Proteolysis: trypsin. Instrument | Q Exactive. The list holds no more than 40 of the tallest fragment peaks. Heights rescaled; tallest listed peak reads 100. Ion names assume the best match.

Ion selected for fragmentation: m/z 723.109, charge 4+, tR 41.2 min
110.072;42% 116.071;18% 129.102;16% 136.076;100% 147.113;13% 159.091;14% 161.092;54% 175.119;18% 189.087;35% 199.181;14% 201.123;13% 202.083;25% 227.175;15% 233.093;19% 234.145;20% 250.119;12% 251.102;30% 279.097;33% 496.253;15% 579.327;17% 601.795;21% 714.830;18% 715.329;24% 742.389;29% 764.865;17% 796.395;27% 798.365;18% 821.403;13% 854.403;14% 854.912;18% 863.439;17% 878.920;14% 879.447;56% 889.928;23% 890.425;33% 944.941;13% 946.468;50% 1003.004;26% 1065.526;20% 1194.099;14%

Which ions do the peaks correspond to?
y1 (175.119); y5 (579.327); y6 (742.389); y7 (879.447); y8 (1065.526); y9(2+) (601.795); y13(2+) (854.403); y14(2+) (889.928); y15(2+) (946.468); y16(2+) (1003.004); y20(2+) (1194.099); y20(3+) (796.395); b2 (189.087); a2 (161.092); internal IL-CO (199.181); internal SI (201.123); internal SN (202.083); internal IL (227.175); internal YS-H2O (233.093); internal YS (251.102); internal YD (279.097); immonium H (110.072); immonium Y (136.076); immonium W (159.091); y13(2+) isotope (854.912); y14(2+) isotope (890.425)

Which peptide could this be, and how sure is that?
TSNSIASSHILALNYDHWHYSFVAR (confidence 0.99)

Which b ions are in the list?
b2.

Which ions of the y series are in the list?
y1, y5, y6, y7, y8, y9, y13, y14, y15, y16 and y20.